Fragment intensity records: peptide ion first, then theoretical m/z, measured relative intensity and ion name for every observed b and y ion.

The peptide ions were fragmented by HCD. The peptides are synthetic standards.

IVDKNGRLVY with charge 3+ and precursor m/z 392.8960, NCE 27
-----
mz: 182.081, relInt: 340, id: y1
mz: 213.160, relInt: 120, id: b2
mz: 281.150, relInt: 50, id: y2
mz: 328.187, relInt: 20, id: b3
mz: 392.227, relInt: 290, id: b7++
mz: 425.251, relInt: 420, id: y7++
mz: 448.769, relInt: 90, id: b8++
mz: 482.764, relInt: 729, id: y8++
mz: 498.303, relInt: 80, id: b9++
mz: 532.298, relInt: 999, id: y9++
mz: 550.335, relInt: 10, id: y4
mz: 607.356, relInt: 210, id: y5
mz: 721.399, relInt: 529, id: y6
mz: 783.447, relInt: 220, id: b7
mz: 849.494, relInt: 90, id: y7
mz: 896.531, relInt: 10, id: b8
mz: 964.521, relInt: 60, id: y8
-----

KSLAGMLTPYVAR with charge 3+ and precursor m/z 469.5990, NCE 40
-----
mz: 175.119, relInt: 599, id: y1
mz: 246.156, relInt: 90, id: y2
mz: 303.174, relInt: 260, id: y5++
mz: 329.218, relInt: 20, id: b3
mz: 345.224, relInt: 300, id: y3
mz: 457.277, relInt: 130, id: b5
mz: 508.288, relInt: 450, id: y4
mz: 588.317, relInt: 380, id: b6
mz: 605.341, relInt: 999, id: y5
mz: 701.401, relInt: 110, id: b7
mz: 706.388, relInt: 80, id: y6
mz: 802.449, relInt: 30, id: b8
mz: 819.472, relInt: 20, id: y7
-----

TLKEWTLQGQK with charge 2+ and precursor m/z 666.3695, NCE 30
-----
mz: 147.113, relInt: 110, id: y1
mz: 215.139, relInt: 130, id: b2
mz: 275.171, relInt: 30, id: y2
mz: 332.193, relInt: 210, id: y3
mz: 343.234, relInt: 60, id: b3
mz: 460.251, relInt: 140, id: y4
mz: 472.277, relInt: 250, id: b4
mz: 529.287, relInt: 20, id: b9++
mz: 559.304, relInt: 999, id: y9++
mz: 573.336, relInt: 130, id: y5
mz: 615.846, relInt: 110, id: y10++
mz: 658.356, relInt: 120, id: b5
mz: 674.383, relInt: 300, id: y6
mz: 759.404, relInt: 40, id: b6
mz: 860.462, relInt: 609, id: y7
mz: 872.488, relInt: 30, id: b7
mz: 989.505, relInt: 759, id: y8
mz: 1000.546, relInt: 40, id: b8
mz: 1057.568, relInt: 20, id: b9
mz: 1117.600, relInt: 390, id: y9
mz: 1185.626, relInt: 30, id: b10
-----

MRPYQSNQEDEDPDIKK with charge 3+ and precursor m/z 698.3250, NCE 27
-----
mz: 147.113, relInt: 210, id: y1
mz: 275.208, relInt: 280, id: y2
mz: 288.149, relInt: 699, id: b2
mz: 300.689, relInt: 709, id: y5++
mz: 338.665, relInt: 180, id: b5++
mz: 382.181, relInt: 120, id: b6++
mz: 388.292, relInt: 160, id: y3
mz: 422.724, relInt: 100, id: y7++
mz: 439.203, relInt: 280, id: b7++
mz: 480.238, relInt: 150, id: y8++
mz: 503.232, relInt: 619, id: b8++
mz: 548.265, relInt: 220, id: b4
mz: 567.753, relInt: 160, id: b9++
mz: 600.372, relInt: 999, id: y5
mz: 608.788, relInt: 120, id: y10++
mz: 625.267, relInt: 110, id: b10++
mz: 676.324, relInt: 629, id: b5
mz: 709.326, relInt: 90, id: y12++
mz: 715.398, relInt: 210, id: y6
mz: 747.302, relInt: 240, id: b12++
mz: 763.356, relInt: 310, id: b6
mz: 844.441, relInt: 270, id: y7
mz: 853.342, relInt: 110, id: b14++
mz: 877.398, relInt: 460, id: b7
mz: 903.413, relInt: 190, id: y15++
mz: 959.468, relInt: 899, id: y8
mz: 1005.457, relInt: 190, id: b8
mz: 1088.511, relInt: 569, id: y9
mz: 1134.500, relInt: 90, id: b9
mz: 1249.527, relInt: 110, id: b10
mz: 1493.596, relInt: 210, id: b12
-----

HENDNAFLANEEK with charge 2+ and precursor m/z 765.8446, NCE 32
-----
mz: 147.113, relInt: 300, id: y1
mz: 267.109, relInt: 999, id: b2
mz: 276.155, relInt: 290, id: y2
mz: 519.241, relInt: 360, id: y4
mz: 590.278, relInt: 490, id: y5
mz: 703.362, relInt: 240, id: y6
mz: 828.327, relInt: 659, id: b7
mz: 850.430, relInt: 240, id: y7
mz: 941.411, relInt: 340, id: b8
mz: 1012.448, relInt: 320, id: b9
mz: 1126.491, relInt: 300, id: b10
mz: 1150.537, relInt: 240, id: y10
mz: 1255.534, relInt: 300, id: b11
mz: 1264.580, relInt: 709, id: y11
-----

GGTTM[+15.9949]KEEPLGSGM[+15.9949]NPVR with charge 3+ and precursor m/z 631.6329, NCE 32
-----
mz: 175.119, relInt: 90, id: y1
mz: 216.098, relInt: 50, id: b3
mz: 274.187, relInt: 10, id: y2
mz: 316.663, relInt: 30, id: y5++
mz: 345.174, relInt: 20, id: y6++
mz: 361.163, relInt: 10, id: b7++
mz: 371.240, relInt: 190, id: y3
mz: 388.690, relInt: 40, id: y7++
mz: 425.684, relInt: 40, id: b8++
mz: 464.181, relInt: 30, id: b5
mz: 473.742, relInt: 20, id: y9++
mz: 474.211, relInt: 160, id: b9++
mz: 485.283, relInt: 160, id: y4
mz: 522.269, relInt: 250, id: y10++
mz: 530.753, relInt: 20, id: b10++
mz: 559.263, relInt: 20, id: b11++
mz: 592.276, relInt: 40, id: b6
mz: 631.290, relInt: 80, id: b13++
mz: 632.318, relInt: 100, id: y5
mz: 689.340, relInt: 220, id: y6
mz: 715.359, relInt: 30, id: y13++
mz: 721.319, relInt: 90, id: b7
mz: 776.372, relInt: 200, id: y7
mz: 788.877, relInt: 20, id: y14++
mz: 833.393, relInt: 999, id: y8
mz: 839.400, relInt: 30, id: y15++
mz: 850.361, relInt: 390, id: b8
mz: 918.435, relInt: 50, id: y17++
mz: 946.477, relInt: 140, id: y9
mz: 1043.530, relInt: 100, id: y10
mz: 1060.498, relInt: 50, id: b10
mz: 1117.519, relInt: 20, id: b11
-----

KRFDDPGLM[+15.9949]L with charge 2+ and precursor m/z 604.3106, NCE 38
-----
mz: 132.102, relInt: 20, id: y1
mz: 279.137, relInt: 250, id: y2
mz: 285.203, relInt: 40, id: b2
mz: 331.666, relInt: 20, id: b5++
mz: 392.221, relInt: 20, id: y3
mz: 408.704, relInt: 140, id: b7++
mz: 432.272, relInt: 10, id: b3
mz: 465.246, relInt: 130, id: b8++
mz: 538.763, relInt: 10, id: b9++
mz: 546.296, relInt: 80, id: y5
mz: 547.299, relInt: 230, id: b4
mz: 662.326, relInt: 999, id: b5
mz: 759.378, relInt: 20, id: b6
mz: 816.400, relInt: 300, id: b7
mz: 929.484, relInt: 170, id: b8
-----

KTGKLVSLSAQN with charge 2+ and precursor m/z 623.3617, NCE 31
-----
mz: 133.061, relInt: 609, id: y1
mz: 230.150, relInt: 60, id: b2
mz: 261.119, relInt: 599, id: y2
mz: 287.171, relInt: 50, id: b3
mz: 332.156, relInt: 180, id: y3
mz: 357.729, relInt: 30, id: b7++
mz: 414.271, relInt: 40, id: b8++
mz: 415.266, relInt: 240, id: b4
mz: 419.188, relInt: 160, id: y4
mz: 457.787, relInt: 80, id: b9++
mz: 493.306, relInt: 250, id: b10++
mz: 528.350, relInt: 180, id: b5
mz: 532.273, relInt: 80, id: y5
mz: 557.335, relInt: 370, id: b11++
mz: 619.305, relInt: 120, id: y6
mz: 627.419, relInt: 729, id: b6
mz: 714.451, relInt: 250, id: b7
mz: 718.373, relInt: 40, id: y7
mz: 827.535, relInt: 629, id: b8
mz: 914.567, relInt: 549, id: b9
mz: 985.604, relInt: 999, id: b10
mz: 1016.573, relInt: 80, id: y10
mz: 1113.663, relInt: 390, id: b11
mz: 1117.621, relInt: 110, id: y11
-----

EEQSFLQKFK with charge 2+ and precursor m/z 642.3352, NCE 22
-----
mz: 147.113, relInt: 330, id: y1
mz: 259.092, relInt: 260, id: b2
mz: 294.181, relInt: 400, id: y2
mz: 387.151, relInt: 190, id: b3
mz: 422.276, relInt: 350, id: y3
mz: 449.263, relInt: 30, id: y7++
mz: 474.183, relInt: 80, id: b4
mz: 513.293, relInt: 999, id: y8++
mz: 550.335, relInt: 330, id: y4
mz: 577.814, relInt: 470, id: y9++
mz: 621.251, relInt: 90, id: b5
mz: 663.419, relInt: 500, id: y5
mz: 734.336, relInt: 120, id: b6
mz: 810.487, relInt: 290, id: y6
mz: 862.394, relInt: 100, id: b7
mz: 897.519, relInt: 639, id: y7
mz: 990.489, relInt: 70, id: b8
mz: 1025.578, relInt: 340, id: y8
mz: 1137.557, relInt: 220, id: b9
-----